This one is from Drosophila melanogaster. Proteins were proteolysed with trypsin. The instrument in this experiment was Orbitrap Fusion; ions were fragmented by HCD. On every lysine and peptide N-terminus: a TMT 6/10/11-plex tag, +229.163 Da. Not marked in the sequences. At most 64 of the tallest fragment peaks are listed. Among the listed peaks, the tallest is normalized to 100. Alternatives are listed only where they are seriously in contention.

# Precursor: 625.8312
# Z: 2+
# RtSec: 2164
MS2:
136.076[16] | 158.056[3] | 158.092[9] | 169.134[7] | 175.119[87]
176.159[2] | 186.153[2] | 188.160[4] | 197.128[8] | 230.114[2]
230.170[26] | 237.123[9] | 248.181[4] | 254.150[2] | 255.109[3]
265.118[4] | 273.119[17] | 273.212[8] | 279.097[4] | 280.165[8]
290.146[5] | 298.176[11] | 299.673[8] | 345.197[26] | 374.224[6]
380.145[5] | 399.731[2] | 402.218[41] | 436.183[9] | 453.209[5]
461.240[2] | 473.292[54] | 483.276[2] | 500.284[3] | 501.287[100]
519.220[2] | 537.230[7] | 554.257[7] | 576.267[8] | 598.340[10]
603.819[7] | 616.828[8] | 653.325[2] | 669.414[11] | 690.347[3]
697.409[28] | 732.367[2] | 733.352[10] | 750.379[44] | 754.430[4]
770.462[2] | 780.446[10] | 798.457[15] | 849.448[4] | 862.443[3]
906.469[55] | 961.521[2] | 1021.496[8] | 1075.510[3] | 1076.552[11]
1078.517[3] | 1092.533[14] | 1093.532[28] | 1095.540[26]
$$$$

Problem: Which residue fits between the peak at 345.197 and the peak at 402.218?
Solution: The residue mass of glycine (G) is 57.021, which matches the gap of 57.021.

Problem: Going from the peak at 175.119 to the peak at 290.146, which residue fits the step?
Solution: Between the peaks lies a gap of 115.027, matching aspartate (D), for which the residue mass is 115.027.

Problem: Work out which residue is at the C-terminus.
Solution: R, arginine.

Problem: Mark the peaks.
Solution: Y immonium at 136.076, y_1-NH3 at 158.092, int. VP-CO at 169.134, y_1 at 175.119, int. VP at 197.128, tag ion at 230.170, int. TY-CO at 237.123, int. GVP at 254.150, int. TY at 265.118, y_2-NH3 at 273.119, int. YD at 279.097, int. PVT-H2O at 280.165, y_2 at 290.146, int. PVT at 298.176, b_1 at 345.197, a_2 at 374.224, int. TYD at 380.145, b_2 at 402.218, y_3-NH3 at 436.183, y_3 at 453.209, int. PVTY at 461.240, a_3 at 473.292, b_3-H2O at 483.276, b_3 at 501.287, y_4-NH3 at 537.230, y_4 at 554.257, int. PVTYD at 576.267, b_4 at 598.340, precursor-H2O^2 at 616.828, y_5 at 653.325, a_5 at 669.414, b_5 at 697.409, y_6-H2O at 732.367, y_6-NH3 at 733.352, y_6 at 750.379, a_6 at 770.462, b_6-H2O at 780.446, b_6 at 798.457, y_7 at 849.448, y_8 at 906.469, b_7 at 961.521, b_8 at 1076.552

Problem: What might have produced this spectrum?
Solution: DGVPVTYDR
Est. probability: 0.99
Other candidates: none close